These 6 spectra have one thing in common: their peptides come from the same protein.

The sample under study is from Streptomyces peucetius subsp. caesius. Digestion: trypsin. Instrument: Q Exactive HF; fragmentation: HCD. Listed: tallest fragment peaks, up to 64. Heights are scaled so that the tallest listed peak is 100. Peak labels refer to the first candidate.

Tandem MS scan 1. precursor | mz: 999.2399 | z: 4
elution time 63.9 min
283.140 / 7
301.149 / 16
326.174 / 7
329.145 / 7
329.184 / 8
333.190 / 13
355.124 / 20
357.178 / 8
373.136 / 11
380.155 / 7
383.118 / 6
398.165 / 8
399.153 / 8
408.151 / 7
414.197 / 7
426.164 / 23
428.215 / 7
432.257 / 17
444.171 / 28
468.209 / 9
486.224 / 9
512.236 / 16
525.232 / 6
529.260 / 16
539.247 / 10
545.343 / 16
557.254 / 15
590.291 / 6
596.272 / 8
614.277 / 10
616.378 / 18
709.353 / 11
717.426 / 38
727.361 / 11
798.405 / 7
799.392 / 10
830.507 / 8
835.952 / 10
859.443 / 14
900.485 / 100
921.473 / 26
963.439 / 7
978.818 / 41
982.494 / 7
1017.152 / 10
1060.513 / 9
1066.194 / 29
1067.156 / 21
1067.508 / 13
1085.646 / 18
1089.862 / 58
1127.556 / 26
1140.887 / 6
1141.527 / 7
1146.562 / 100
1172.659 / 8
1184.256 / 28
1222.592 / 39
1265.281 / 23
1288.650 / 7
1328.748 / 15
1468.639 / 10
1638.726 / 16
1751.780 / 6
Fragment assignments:
1146.562 y33+++
900.485 y18++
1089.862 y31+++
978.818 y28+++
1222.592 y35+++
717.426 y7
1066.194 y30+++
444.171 b5
1184.256 y34+++
921.473 y26+++
1127.556 y32+++
1265.281 y37+++
426.164 b5-H2O
616.378 y6
1085.646 y11
432.257 y4
301.149 a4
545.343 y5
529.260 a6
557.254 b6
1328.748 y14
859.443 y24+++
333.190 y3
709.353 b8-H2O
727.361 b8
373.136 internal EGAD
1017.152 y29+++
835.952 y17++
614.277 b7
539.247 b6-H2O
1060.513 b11
596.272 b7-H2O
1172.659 y12
830.507 y8
357.178 internal GADL
329.145 b4
798.405 b9
1288.650 y24++
Best match: AEGADLGLAFDGDADRC(cam)FVVDERGEGVSPSAITALVASR (confidence 0.99)

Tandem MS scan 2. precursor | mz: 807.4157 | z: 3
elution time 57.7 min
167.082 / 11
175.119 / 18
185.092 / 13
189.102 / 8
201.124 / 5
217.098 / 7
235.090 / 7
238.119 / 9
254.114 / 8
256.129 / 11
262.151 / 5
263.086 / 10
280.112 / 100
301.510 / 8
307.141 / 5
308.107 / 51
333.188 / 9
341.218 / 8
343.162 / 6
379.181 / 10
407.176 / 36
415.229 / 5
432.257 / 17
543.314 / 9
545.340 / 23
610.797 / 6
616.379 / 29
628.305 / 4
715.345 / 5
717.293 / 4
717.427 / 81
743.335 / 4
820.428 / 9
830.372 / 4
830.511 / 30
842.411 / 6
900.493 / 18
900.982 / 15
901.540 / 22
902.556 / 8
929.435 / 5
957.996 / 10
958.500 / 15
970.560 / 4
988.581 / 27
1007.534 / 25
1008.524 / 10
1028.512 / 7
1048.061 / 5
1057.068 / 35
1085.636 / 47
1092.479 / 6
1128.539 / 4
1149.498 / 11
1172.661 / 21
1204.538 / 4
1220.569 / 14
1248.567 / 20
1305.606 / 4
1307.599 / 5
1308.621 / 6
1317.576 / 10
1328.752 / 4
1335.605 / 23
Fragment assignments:
280.112 a2
717.427 y7
308.107 b2
1085.636 y11
407.176 b3
1057.068 y21++
830.511 y8
616.379 y6
988.581 y10
1007.534 y20++
545.340 y5
1335.605 b12
901.540 y9
1172.661 y12
1248.567 b11
175.119 y1
900.493 y18++
432.257 y4
958.500 y19++ iso1
1220.569 a11
185.092 internal SP
256.129 internal PSA
167.082 internal SP-H2O
1149.498 b10
1317.576 b12-H2O
379.181 a3
957.996 y19++
238.119 internal PSA-H2O
333.188 y3
543.314 y11++
343.162 internal GEGV
1092.479 b9
929.435 b18-H2O++
1307.599 a12
262.151 y2
415.229 y4-NH3
1048.061 y21-H2O++
970.560 y10-H2O
1328.752 y14
Best match: C(cam)FVVDERGEGVSPSAITALVASR (confidence 0.99)

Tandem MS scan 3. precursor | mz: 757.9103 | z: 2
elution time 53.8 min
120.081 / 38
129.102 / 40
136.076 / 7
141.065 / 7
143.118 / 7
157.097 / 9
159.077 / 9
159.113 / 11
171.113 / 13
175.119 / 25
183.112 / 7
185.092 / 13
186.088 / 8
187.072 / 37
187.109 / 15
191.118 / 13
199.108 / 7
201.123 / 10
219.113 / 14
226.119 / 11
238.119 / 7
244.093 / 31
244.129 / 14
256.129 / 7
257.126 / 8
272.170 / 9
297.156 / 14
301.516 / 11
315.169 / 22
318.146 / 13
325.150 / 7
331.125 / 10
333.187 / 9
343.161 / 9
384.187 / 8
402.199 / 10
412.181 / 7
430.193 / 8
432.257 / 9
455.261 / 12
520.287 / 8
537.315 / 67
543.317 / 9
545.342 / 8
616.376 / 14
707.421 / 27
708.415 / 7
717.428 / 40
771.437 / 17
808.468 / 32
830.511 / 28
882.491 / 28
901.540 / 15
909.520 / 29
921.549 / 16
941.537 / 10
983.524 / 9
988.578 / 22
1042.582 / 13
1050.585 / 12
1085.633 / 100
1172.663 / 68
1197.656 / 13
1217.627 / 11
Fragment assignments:
1085.633 y11
1172.663 y12
129.102 internal GV-CO
717.428 y7
187.072 b2
244.093 b3
830.511 y8
175.119 y1
315.169 a4
988.578 y10
187.109 internal VS
901.540 y9
244.129 internal GVS
616.376 y6
171.113 internal VA
185.092 internal SP
159.113 internal VS-CO
226.119 internal GVS-H2O
402.199 a5
543.317 y11++
432.257 y4
157.097 internal GV
333.187 y3
159.077 a2
343.161 b4
430.193 b5
545.342 y5
256.129 internal PSA
238.119 internal PSA-H2O
325.150 b4-H2O
143.118 internal VA-CO
412.181 b5-H2O
Best match: GEGVSPSAITALVASR (confidence 0.90)

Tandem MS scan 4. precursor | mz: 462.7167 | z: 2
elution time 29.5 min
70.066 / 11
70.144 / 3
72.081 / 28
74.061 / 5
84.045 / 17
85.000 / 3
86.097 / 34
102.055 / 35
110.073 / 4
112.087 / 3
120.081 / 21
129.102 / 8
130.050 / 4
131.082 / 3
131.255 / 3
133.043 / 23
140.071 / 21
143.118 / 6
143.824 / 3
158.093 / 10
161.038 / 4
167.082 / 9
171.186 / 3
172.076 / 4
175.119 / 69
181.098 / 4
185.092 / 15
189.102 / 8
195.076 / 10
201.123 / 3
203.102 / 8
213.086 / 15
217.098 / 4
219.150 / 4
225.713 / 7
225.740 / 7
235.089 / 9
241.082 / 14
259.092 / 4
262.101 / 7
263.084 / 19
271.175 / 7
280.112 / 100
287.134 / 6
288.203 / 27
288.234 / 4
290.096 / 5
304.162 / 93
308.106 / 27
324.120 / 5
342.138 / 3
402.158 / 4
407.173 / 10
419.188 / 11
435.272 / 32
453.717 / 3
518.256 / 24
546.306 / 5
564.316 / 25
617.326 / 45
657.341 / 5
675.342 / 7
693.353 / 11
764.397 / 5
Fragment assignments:
280.112 a2
304.162 y2
175.119 y1
617.326 y5
102.055 Imm-E
72.081 Imm-V
308.106 b2
518.256 y4
133.043 a1
120.081 Imm-F
84.045 Imm-E-H2O
419.188 y3
407.173 b3
158.093 y1-NH3
287.134 y2-NH3
764.397 y6
290.096 b2-H2O
402.158 y3-NH3
112.087 Imm-R-NH3
Best match: C(cam)FVVDER (confidence 0.99)

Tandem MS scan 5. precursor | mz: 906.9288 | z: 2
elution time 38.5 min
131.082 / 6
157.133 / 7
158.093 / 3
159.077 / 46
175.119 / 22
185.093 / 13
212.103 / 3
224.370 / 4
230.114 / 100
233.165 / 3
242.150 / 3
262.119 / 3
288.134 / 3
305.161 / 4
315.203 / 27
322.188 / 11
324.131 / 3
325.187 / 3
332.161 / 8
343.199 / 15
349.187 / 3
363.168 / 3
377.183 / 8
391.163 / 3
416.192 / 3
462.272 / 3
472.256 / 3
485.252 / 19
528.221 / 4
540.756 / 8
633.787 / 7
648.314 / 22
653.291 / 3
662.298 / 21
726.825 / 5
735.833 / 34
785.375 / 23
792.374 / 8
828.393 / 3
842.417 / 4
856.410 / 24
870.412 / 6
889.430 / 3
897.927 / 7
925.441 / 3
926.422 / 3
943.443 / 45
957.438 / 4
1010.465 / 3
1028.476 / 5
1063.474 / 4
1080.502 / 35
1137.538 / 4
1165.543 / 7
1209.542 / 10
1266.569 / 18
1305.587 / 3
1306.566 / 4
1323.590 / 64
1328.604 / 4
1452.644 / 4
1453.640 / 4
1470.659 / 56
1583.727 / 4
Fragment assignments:
230.114 b3
1323.590 y11
1470.659 y12
159.077 b2
943.443 y7
1080.502 y8
735.833 y12++
315.203 a4
856.410 y6
785.375 y5
175.119 y1
648.314 y4
662.298 y11++
485.252 y3
1266.569 y10
343.199 b4
322.188 y2
1209.542 y9
792.374 y13++
540.756 y8++
897.927 parent-H2O++
1165.543 b12
633.787 y10++
870.412 b9
131.082 a2
726.825 y12-H2O++
1028.476 b11
1306.566 y11-NH3
305.161 y2-NH3
842.417 a9
1453.640 y12-NH3
1063.474 y8-NH3
1328.604 b13
1452.644 y12-H2O
957.438 b10
242.150 internal GAI
926.422 y7-NH3
925.441 y7-H2O
212.103 b3-H2O
1010.465 b11-H2O
262.119 internal FGG
1305.587 y11-H2O
653.291 y11-H2O++
325.187 b4-H2O
158.093 y1-NH3
391.163 internal FGGE
324.131 internal GEH
472.256 b5-H2O
Best match: TGAIFGGEHSAHYYFR (confidence 0.99)

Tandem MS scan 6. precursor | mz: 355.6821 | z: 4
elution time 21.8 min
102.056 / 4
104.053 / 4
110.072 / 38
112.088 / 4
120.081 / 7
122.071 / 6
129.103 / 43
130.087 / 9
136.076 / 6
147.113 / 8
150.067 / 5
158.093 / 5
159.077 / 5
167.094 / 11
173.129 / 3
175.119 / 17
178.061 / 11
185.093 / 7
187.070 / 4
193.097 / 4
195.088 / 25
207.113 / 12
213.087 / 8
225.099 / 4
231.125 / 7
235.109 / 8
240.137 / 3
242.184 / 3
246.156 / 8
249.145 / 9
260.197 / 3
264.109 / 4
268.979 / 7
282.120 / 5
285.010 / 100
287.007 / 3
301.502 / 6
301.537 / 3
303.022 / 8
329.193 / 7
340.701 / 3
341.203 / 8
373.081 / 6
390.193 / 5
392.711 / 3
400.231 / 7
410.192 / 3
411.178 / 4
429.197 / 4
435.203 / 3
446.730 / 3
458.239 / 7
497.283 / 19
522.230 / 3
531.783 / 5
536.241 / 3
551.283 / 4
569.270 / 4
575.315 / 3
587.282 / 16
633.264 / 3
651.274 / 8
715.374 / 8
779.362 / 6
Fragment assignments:
129.103 a2
110.072 Imm-H
175.119 y1
715.374 y6-CH4SO
246.156 y2
651.274 y5
329.193 y3-CH4SO
120.081 Imm-F
779.362 y6
390.193 y6++
282.120 internal GHS
158.093 y1-NH3
104.053 Imm-M
264.109 internal GHS-H2O
102.056 Imm-E
112.088 Imm-R-NH3
522.230 y4
633.264 y5-H2O
446.730 y7++
Best match: VGHSFIKEEM(ox)AR (confidence 0.99)

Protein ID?
Phosphomannomutase/phosphoglucomutase (OGH68_13780, A0ABY6I626).

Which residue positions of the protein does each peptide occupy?
AEGADLGLAFDGDADRCFVVDERGEGVSPSAITALVASR (233-271), CFVVDER (249-255), CFVVDERGEGVSPSAITALVASR (249-271), GEGVSPSAITALVASR (256-271), VGHSFIKEEMAR (307-318), TGAIFGGEHSAHYYFR (319-334).

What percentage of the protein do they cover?
67 of 453 residues; coverage 15%.